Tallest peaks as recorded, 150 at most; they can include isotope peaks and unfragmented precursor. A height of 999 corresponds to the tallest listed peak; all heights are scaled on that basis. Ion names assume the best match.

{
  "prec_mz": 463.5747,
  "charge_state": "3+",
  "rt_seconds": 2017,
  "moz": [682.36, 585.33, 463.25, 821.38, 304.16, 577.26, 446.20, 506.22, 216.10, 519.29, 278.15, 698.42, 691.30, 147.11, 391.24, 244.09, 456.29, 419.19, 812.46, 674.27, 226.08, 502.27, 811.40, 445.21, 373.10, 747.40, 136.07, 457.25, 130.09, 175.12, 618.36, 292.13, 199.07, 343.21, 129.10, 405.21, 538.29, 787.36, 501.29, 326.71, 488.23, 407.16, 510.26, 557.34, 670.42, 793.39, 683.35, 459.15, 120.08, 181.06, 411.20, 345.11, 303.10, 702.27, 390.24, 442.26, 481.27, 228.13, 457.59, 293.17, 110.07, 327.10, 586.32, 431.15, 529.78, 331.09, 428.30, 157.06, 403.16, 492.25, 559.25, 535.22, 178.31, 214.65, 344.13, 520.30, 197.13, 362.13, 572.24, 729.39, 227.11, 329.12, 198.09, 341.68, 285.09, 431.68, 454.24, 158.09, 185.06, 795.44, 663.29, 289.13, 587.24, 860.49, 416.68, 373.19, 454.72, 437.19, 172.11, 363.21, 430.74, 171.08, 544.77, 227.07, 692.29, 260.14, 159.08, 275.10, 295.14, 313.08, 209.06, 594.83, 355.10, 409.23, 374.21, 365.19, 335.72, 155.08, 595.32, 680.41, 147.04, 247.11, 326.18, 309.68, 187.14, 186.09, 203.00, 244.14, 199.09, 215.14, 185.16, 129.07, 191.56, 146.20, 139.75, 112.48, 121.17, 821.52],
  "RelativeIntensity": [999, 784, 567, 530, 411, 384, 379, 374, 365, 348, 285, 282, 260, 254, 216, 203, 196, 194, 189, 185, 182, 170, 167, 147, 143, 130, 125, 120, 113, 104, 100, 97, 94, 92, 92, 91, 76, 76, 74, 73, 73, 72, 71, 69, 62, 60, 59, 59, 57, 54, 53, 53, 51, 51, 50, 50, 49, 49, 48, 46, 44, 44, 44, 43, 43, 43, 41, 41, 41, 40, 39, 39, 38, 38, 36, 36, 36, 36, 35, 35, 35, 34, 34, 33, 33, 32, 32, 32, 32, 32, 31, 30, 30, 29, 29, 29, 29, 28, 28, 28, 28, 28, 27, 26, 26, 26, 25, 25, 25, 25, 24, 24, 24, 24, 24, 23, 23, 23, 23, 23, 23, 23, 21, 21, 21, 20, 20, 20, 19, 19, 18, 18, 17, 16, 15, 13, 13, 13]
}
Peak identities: 175.12 y_1 +R | 304.16 y_2 +E | 419.19 y_3 +D | 506.22 y_4 +S | 577.26 y_5 +A | 289.13 y_5++ | 691.30 y_6 +N | 244.14 b_2 +SR | 343.21 b_3 +V | 172.11 b_3++ | 456.29 b_4 +L | 585.33 b_5 +E | 293.17 b_5++ | 698.42 b_6 +L | 812.46 b_7 +N | 442.26 b_8++ +A | 158.09 y_1-NH3 | 559.25 y_5-H2O | 674.27 y_6-NH3 | 787.36 y_7-NH3 | 227.11 b_2-NH3 | 326.18 b_3-NH3 | 680.41 b_6-H2O | 795.44 b_7-NH3 | 428.30 a_4 | 557.34 a_5 | 670.42 a_6
Top hit: SRVLELNASDER (secure)
Mods: none | Theoretical neutral mass: 1387.7056 Da | Backbone bonds with an ion: 10 of 11 | Measured neutral mass: 1387.702 Da | Order taken from the database: S1-R2

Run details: Species in the dataset: Yarrowia lipolytica and Rhodotorula toruloides. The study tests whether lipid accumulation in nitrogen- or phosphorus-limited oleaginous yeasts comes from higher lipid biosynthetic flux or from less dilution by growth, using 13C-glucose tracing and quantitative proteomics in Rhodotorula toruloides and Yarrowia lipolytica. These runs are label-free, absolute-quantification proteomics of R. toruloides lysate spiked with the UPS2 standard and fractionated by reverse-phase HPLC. Conditions of this sample: strain: IFO0880; material: cells; method: label-free data-dependent acquisition, Orbitrap Fusion Lumos. Proteins were digested with trypsin. Fragmentation by HCD.